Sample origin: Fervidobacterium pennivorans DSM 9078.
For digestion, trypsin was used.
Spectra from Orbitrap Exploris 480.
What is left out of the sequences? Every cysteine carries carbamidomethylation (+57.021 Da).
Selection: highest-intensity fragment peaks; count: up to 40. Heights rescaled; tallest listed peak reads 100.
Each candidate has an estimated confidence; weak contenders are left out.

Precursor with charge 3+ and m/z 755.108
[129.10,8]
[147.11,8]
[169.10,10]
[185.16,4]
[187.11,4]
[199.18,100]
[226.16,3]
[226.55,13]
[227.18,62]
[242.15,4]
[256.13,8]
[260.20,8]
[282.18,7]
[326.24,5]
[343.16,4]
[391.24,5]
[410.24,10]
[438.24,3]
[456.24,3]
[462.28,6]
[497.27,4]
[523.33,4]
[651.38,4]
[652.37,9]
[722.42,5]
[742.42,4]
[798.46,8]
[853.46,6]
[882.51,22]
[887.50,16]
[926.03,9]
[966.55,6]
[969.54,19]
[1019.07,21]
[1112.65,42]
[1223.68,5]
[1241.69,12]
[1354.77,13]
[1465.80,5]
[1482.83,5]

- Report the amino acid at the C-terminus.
  It is lysine (K).

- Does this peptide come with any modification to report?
  No.

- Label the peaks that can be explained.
  147.11 y1 | 260.20 y2 | 391.24 y3 | 462.28 y4 | 887.50 y8 | 1112.65 y10 | 1241.69 y11 | 1354.77 y12 | 1482.83 y13 | 798.46 y14++ | 882.51 y16++ | 926.03 y17++ | 969.54 y18++ | 1019.07 y19++ | 227.18 b2 | 326.24 b3 | 129.10 y1-H2O | 1223.68 y11-H2O | 1465.80 y13-NH3 | 199.18 a2 | 169.10 internal PA | 187.11 internal VS | 226.16 internal PK | 242.15 internal LQ | 256.13 internal SPA | 282.18 internal PAL | 343.16 internal SSPA | 410.24 internal PALQ | 497.27 internal PSQIA | 651.38 internal PKPSQI | 652.37 internal PALQLE

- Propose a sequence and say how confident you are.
  LIVSSPALQLEPKPSQIAMLK (0.99)

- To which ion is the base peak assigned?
  That's a2 at m/z 199.18, in other words the first 2 residues (LI), charge 1+, minus CO.